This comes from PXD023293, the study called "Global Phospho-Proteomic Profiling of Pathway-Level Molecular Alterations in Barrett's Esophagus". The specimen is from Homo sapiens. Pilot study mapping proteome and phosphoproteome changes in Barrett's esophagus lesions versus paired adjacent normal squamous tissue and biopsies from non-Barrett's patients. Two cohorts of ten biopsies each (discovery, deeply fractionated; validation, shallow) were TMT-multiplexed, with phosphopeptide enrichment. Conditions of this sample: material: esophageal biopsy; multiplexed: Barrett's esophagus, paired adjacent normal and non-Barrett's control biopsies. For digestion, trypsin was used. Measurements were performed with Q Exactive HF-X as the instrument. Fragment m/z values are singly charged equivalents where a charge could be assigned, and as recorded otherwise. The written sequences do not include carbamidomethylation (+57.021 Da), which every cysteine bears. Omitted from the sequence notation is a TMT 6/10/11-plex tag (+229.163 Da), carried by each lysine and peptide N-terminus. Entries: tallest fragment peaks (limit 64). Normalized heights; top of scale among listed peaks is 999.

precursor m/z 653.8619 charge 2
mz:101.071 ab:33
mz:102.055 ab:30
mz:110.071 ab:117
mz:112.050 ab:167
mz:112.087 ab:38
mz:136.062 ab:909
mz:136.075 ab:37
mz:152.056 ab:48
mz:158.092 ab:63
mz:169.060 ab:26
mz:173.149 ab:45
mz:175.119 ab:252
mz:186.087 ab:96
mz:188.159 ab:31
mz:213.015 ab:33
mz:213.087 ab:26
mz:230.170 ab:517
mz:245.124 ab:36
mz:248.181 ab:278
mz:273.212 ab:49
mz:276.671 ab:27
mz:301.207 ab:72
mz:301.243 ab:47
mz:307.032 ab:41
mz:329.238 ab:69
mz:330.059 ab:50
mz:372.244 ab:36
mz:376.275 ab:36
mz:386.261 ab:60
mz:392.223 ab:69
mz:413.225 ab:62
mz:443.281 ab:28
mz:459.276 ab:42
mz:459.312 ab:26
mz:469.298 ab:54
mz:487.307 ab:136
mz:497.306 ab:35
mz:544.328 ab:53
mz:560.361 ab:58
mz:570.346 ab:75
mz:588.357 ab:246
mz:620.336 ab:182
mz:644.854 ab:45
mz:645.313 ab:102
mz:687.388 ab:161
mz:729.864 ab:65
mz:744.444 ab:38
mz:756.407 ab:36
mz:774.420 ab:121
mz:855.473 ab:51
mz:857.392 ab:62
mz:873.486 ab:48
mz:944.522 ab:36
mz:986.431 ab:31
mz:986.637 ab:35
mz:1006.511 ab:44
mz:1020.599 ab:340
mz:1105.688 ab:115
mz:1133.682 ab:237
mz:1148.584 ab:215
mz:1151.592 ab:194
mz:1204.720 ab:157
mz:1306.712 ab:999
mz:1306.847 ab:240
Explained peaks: 175.12 y1 +R, 620.34 y6, 1006.51 y10, 301.21 b1 +A, 372.24 b2 +A, 459.28 b3 +S, 687.39 b5 +LD, 774.42 b6 +S, 873.49 b7 +V, 944.52 b8 +A, 158.09 y1-NH3, 245.12 y2-NH3, 756.41 b6-H2O, 855.47 b7-H2O, 273.21 a1, 644.85 p-H2O++, 1306.71 p, 112.09 immonium R-NH3, 230.17 whole tag
Match: AASLDSVATSR, probability 0.99
Chemical formula: C51[13C]4H96N15[15N]O20
Theoretical neutral mass: 1305.7091 Da
Error: +0.1 ppm
Share of listed intensity explained: 37%
Bond coverage: 8 of 10
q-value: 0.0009
From protein: Angiomotin-like protein 2 (AMOTL2, Q9Y2J4)
Species: Homo sapiens
Order not shown by the fragments: L4-D5, T9-S10